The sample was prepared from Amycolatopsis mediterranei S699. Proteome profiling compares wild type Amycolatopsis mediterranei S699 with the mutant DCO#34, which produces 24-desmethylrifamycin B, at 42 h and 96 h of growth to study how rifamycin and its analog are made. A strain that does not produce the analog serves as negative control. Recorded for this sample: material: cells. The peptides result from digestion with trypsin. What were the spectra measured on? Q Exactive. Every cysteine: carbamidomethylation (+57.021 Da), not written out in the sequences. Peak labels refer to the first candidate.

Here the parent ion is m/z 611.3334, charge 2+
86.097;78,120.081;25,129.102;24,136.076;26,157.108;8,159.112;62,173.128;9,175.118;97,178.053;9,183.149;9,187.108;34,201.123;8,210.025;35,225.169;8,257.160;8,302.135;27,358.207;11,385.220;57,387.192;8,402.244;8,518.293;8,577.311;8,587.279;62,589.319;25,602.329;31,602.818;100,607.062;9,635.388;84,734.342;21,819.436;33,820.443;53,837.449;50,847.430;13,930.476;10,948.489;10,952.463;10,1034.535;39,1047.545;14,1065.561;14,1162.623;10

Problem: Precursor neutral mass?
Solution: Multiplying (m/z − 1.00728) by 2 gives a neutral mass of 1220.652 Da.

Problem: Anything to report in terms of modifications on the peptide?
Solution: Negative.

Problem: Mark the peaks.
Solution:
| m/z | ion |
|---|---|
| 175.118 | y1 |
| 635.388 | y5 |
| 837.449 | y7 |
| 952.463 | y8 |
| 1065.561 | y9 |
| 385.220 | b3 |
| 587.279 | b5 |
| 734.342 | b6 |
| 847.430 | b7 |
| 948.489 | b8 |
| 1047.545 | b9 |
| 157.108 | y1-H2O |
| 257.160 | y2-NH3 |
| 358.207 | y3-NH3 |
| 819.436 | y7-H2O |
| 930.476 | b8-H2O |
| 602.329 | precursor-H2O++ |
| 602.818 | precursor-NH3++ |
| 173.128 | int. TV-CO |
| 201.123 | int. TV |
| 86.097 | immonium L/I |
| 120.081 | immonium F |

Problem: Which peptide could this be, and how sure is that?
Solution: RLDSDFLTVR, probability 99%

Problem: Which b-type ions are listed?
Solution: b3, b5, b6, b7, b8 and b9.

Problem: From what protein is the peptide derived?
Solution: Gfo/Idh/MocA family oxidoreductase (RAM_47635, A0A9R0PA01), residues 127 to 136.

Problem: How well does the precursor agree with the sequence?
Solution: With a calculated m/z of 611.3329, the error comes to +0.7 ppm.

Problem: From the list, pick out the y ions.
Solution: y1, y5, y7, y8 and y9.